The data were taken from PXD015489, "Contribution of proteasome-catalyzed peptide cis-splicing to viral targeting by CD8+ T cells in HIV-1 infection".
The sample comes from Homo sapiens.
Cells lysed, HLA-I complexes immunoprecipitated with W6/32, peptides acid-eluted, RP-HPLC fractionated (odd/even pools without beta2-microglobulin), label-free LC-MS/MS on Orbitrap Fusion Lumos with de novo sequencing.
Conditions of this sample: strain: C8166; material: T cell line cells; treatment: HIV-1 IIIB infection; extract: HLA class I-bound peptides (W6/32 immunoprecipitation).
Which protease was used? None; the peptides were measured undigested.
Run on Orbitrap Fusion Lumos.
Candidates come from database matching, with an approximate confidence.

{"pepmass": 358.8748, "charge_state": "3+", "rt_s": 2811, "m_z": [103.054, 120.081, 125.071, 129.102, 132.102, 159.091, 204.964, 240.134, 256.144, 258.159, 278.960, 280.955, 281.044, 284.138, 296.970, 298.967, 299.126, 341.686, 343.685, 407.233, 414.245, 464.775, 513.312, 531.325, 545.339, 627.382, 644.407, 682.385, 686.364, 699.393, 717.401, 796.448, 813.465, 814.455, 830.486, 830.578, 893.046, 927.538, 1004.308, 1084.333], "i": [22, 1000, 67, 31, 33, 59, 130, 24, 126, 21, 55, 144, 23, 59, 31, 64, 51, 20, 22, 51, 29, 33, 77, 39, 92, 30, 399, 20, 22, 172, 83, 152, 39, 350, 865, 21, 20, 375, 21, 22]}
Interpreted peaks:
- y1+ +L, 132.102
- y4+ +REK, 545.339
- y5+ +V, 644.407
- y6+ +W, 830.486
- y7+ +P, 927.538
- y5-NH3+, 627.382
- y6-NH3+, 813.465
- y6-NH3++, 407.233
- int(PW-CO), 256.144
- int(PW), 284.138
- int(REK), 414.245
- int(VREK), 513.312
- int(PWVREK), 796.448
- immonium F, 120.081
- immonium W, 159.091
Plausible peptides:
1. FPWVREKL 99%
Calculated monoisotopic mass: 1073.6022 Da | Precursor mass error: +0.3 ppm | Bonds covered: 5 of 7 | Protein's organism: Homo sapiens | Neutral mass: 1073.603 Da | Residues whose order the peaks leave open: R5-K7